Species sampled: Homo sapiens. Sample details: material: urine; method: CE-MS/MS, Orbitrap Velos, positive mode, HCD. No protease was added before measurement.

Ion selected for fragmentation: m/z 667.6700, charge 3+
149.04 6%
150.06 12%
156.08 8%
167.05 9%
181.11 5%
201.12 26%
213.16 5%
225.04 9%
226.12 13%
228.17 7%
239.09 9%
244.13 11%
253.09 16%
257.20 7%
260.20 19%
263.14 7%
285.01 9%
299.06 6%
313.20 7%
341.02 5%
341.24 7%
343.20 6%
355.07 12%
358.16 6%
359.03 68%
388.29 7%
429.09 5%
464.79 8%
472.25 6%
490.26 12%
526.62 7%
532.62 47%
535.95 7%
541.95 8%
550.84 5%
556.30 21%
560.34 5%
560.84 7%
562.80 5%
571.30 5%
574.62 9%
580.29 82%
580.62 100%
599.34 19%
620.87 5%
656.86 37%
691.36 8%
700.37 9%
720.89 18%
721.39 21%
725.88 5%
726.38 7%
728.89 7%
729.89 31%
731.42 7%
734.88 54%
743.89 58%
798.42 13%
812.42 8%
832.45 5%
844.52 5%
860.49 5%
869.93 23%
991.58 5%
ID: LKNRFLRPGDDSSHDLM, 99%
Modified residues: none
Monoisotopic mass: 1999.9898 Da
Precursor error: -0.8 ppm
Matched intensity: 25%
Bonds covered: 8 of 16
From protein: Prostate-specific antigen (KLK3, P07288)
Organism: Homo sapiens
Observed mass: 1999.988 Da
Marked peaks: 150.06 y1+; 263.14 y2+; 464.79 b7++; 599.34 b10++; 656.86 b11++; 700.37 b12++; 743.89 b13++; 812.42 b14++; 869.93 b15++; 691.36 b12-H2O++; 734.88 b13-H2O++